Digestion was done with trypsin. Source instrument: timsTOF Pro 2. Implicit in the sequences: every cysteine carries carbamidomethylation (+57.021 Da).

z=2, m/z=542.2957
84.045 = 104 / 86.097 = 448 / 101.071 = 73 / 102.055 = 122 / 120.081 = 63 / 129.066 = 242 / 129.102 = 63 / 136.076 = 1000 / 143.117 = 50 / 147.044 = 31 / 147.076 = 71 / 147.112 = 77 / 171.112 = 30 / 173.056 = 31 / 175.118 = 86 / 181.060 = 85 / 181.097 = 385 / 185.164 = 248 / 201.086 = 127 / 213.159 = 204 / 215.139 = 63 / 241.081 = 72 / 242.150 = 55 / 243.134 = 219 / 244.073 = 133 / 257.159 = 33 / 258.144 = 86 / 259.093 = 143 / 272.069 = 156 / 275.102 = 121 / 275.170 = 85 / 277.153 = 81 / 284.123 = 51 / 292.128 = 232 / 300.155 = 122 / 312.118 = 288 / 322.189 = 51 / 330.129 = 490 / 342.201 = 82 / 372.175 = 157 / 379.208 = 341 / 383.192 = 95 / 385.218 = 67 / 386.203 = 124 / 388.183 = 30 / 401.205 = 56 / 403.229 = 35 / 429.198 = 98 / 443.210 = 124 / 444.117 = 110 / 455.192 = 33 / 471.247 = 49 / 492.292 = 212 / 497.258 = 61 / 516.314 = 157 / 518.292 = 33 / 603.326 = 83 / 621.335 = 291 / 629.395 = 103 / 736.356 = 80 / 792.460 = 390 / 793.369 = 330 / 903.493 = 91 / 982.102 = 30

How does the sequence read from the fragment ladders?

A neutral mass of 1082.577 Da follows from the precursor at m/z 542.2957 with charge 2+.

Here is the y series, read from the C-terminus and starting from water plus a proton (19.018):
y1 147.112: +128.094 = K
y2 275.170: +128.058 = Q
y3 403.229: +128.059 = Q
y4 516.314: +113.085 = L/I
y5 629.395: +113.081 = L/I
y6 792.460: +163.065 = Y
From the last y ion to the intact peptide (MH+): 291.12 = tentatively Q + Y, order unknown

Beginning at a proton (1.007), read the b ions from the N-terminus:
b2 292.128: +291.121 = tentatively Q + Y, order unknown
b3 455.192: +163.064 = Y

That gives [gap 291.121]YLLQQK; these steps do not settle the rest. Each L may be isoleucine.

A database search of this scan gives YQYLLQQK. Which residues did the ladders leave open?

- YQ: calculated 291.122, observed 291.121
The whole peptide comes to 1082.576 Da, against 1082.577 measured.

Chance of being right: 0.99
Matched peaks: 84.05 imm Q-NH3; 86.10 imm L/I; 101.07 imm Q; 129.10 y1-H2O; 136.08 imm Y; 147.11 y1; 257.16 y2-H2O; 258.14 y2-NH3; 275.10 b2-NH3; 275.17 y2; 292.13 b2; 385.22 y3-H2O; 386.20 y3-NH3; 403.23 y3; 455.19 b3; 516.31 y4; 629.40 y5; 792.46 y6; 903.49 y7-NH3